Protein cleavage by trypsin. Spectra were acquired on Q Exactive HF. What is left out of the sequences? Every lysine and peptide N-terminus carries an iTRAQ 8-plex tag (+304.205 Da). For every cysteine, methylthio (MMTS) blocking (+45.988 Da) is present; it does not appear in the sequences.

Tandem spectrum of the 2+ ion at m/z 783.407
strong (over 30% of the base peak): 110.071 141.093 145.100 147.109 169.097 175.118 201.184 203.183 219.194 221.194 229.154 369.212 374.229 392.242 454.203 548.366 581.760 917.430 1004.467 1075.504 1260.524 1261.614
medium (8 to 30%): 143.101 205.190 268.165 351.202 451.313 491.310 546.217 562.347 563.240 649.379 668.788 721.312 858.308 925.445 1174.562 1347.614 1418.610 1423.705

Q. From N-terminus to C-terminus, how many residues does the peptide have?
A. The peptide is 13 residues long.

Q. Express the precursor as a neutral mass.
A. 1564.799 Da, where the mass equals 2 times (m/z − 1.00728).

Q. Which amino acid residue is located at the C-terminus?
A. Arginine [R].

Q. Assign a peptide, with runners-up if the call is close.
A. SVASPVSAPACAR (confidence 99%)

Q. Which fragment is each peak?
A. 175.118 is y1, 563.240 is y5, 721.312 is y7, 917.430 is y9, 1004.467 is y10, 1075.504 is y11, 1174.562 is y12, 392.242 is b1, 491.310 is b2, 562.347 is b3, 649.379 is b4, 546.217 is y5-NH3

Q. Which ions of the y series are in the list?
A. y1, y5, y7, y9, y10, y11 and y12.

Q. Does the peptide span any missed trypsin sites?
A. No, none.

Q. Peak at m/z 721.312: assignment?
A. The peak at m/z 721.312 is the ion y7, which here means the last 7 residues (SAPACAR), charge 1+.

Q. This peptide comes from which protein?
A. Glycosyltransferase 61 catalytic domain-containing protein (LOC123167442, A0A3B6TPC3), residues 233 to 245; number of other genes with the same peptide: 1.